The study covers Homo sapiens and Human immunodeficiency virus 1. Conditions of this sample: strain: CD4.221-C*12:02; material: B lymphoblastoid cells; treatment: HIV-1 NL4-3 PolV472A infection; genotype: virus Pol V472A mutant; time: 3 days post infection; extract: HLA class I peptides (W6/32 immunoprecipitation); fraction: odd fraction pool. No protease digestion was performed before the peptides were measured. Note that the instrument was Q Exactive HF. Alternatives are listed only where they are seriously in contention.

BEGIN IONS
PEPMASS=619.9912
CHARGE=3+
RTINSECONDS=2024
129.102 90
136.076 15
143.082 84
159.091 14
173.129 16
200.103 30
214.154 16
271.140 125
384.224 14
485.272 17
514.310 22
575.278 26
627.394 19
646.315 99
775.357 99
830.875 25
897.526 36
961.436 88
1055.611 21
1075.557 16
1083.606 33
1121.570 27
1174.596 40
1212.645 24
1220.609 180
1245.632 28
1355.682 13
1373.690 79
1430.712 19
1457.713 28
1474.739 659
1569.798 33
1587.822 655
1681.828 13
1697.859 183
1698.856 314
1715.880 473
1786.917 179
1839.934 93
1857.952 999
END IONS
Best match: AAQITQRKWEAAREAE 99%
Modifications: none; Formula: C79H128N26O26; Calculated monoisotopic mass: 1856.9493 Da; Precursor mass error: +1.3 ppm; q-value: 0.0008; Organism: Homo sapiens; Precursor neutral mass: 1856.952 Da
Interpreted peaks:
1857.952 → precursor
1474.739 → y12
1587.822 → y13
1715.880 → y14
1698.856 → y14-17
1697.859 → y14-18
1786.917 → y15
271.140 → b3
775.357 → y7
646.315 → y6
961.436 → y8
143.082 → b2
1373.690 → y11
897.526 → b8
1569.798 → y13-18
1083.606 → b9
200.103 → int. AQ
1457.713 → y12-17
1245.632 → y10
575.278 → y5
1212.645 → b10
514.310 → int. TQRK
1055.611 → a9
485.272 → b5
384.224 → b4
159.091 → immonium W
1355.682 → y11-18